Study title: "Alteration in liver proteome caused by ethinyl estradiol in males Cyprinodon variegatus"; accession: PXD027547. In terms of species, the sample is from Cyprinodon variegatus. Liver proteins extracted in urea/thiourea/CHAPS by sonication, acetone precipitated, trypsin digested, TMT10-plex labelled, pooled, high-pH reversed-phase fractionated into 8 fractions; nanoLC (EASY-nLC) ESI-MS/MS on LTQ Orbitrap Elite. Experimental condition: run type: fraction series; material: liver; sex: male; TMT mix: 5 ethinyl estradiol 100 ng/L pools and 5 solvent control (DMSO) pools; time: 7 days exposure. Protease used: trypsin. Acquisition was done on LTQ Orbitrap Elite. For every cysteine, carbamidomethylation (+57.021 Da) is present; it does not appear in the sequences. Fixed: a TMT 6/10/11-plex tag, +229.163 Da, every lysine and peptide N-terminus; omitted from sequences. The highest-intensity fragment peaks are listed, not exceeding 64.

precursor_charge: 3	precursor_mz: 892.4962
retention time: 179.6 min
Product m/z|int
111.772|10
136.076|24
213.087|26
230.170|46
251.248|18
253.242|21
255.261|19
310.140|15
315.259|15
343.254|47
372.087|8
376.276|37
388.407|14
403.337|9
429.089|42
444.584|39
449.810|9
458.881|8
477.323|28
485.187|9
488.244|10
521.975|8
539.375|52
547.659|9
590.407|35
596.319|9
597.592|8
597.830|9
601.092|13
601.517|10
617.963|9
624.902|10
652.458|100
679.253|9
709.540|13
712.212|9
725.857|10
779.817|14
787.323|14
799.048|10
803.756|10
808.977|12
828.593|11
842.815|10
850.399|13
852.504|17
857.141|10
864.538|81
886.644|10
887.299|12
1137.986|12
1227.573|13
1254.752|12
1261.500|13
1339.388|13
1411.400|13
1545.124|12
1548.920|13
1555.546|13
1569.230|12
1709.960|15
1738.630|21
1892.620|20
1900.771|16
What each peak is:
136.076: immonium Y
230.170: whole tag
310.140: int(PDP)
315.259: a(1)
343.254: b(1)
376.276: y(1)
477.323: y(2)
539.375: b(3)
590.407: y(3)
652.458: b(4)
852.504: y(5)
864.538: b(6)
Call: LPVLPDPLYNTQENFDLTK (firm)
Mods: only the fixed ones | Monoisotopic mass: 2674.4624 Da | Explained intensity: 42% | Backbone bonds with an ion: 8 of 18 | Measured neutral mass: 2674.467 Da